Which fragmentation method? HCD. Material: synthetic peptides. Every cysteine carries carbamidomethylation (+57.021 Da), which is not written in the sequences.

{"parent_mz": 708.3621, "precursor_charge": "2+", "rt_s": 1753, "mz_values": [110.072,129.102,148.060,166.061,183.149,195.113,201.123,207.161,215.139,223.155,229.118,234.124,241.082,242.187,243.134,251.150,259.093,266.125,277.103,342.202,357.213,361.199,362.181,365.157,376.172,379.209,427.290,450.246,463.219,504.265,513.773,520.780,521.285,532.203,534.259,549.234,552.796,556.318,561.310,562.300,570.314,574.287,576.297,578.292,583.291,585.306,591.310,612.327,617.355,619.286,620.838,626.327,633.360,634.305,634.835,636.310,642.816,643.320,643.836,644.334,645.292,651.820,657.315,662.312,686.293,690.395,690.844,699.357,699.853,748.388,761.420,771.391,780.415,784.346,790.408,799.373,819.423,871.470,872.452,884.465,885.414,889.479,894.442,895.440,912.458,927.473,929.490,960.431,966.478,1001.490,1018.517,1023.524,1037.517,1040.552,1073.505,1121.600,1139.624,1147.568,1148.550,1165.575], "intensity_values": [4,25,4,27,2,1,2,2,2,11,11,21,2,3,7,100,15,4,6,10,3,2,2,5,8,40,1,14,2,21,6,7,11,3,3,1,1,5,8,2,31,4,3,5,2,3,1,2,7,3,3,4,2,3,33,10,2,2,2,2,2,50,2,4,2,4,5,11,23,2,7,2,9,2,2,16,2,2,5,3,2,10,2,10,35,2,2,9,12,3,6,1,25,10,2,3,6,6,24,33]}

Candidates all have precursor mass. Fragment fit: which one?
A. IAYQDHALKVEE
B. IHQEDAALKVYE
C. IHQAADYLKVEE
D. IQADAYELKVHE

C; IHQAADYLKVEE.

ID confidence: 99%
Peak labels: {"y1": 148.06, "y2": 277.10, "y3": 376.17, "y4": 504.27, "y5": 617.36, "y6": 780.42, "y7": 895.44, "y8": 966.48, "y9": 1037.52, "y10": 1165.58, "y10(2+)": 583.29, "y11(2+)": 651.82, "b2": 251.15, "b3": 379.21, "b4": 450.25, "b5": 521.29, "b6": 636.31, "b7": 799.37, "b8": 912.46, "b9": 1040.55, "b9(2+)": 520.78, "b10": 1139.62, "b10(2+)": 570.31, "b11(2+)": 634.84, "y2-18": 259.09, "y10-18": 1147.57, "y10-17": 1148.55, "y10-18(2+)": 574.29, "y11-18(2+)": 642.82, "b3-18": 361.20, "b3-17": 362.18, "b6-17": 619.29, "b8-18": 894.44, "b9-17": 1023.52, "b10-18": 1121.60, "b10-18(2+)": 561.31, "b11-17(2+)": 626.33, "a2": 223.16, "a8": 884.47, "prec-18(2+)": 699.36, "prec-17(2+)": 699.85, "int VE-28": 201.12, "int VE": 229.12, "int LK": 242.19, "int HQ": 266.13, "int KVE": 357.21, "int ADYL": 463.22, "imm. H": 110.07, "y11-18(2+) iso1": 643.32}